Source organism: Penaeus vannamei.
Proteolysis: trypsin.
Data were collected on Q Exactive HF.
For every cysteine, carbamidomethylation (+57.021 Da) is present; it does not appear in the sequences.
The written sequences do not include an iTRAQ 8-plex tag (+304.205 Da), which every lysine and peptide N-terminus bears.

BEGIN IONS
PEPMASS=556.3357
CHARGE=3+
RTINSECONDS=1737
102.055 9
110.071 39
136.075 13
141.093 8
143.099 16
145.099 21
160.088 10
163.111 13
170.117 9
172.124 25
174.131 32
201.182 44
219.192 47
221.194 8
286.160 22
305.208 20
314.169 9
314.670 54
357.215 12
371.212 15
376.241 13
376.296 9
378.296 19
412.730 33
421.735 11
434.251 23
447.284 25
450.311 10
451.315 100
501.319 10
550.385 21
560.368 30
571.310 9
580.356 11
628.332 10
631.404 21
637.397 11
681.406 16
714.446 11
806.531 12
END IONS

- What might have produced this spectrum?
  AALATEQQVK (firm)

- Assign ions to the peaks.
  102.06: E immonium, 305.21: intact tag, 447.28: b2, 451.32: y1, 550.39: y2, 560.37: b3, 631.40: b4, 714.45: b5-H2O

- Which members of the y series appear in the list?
  y1 and y2.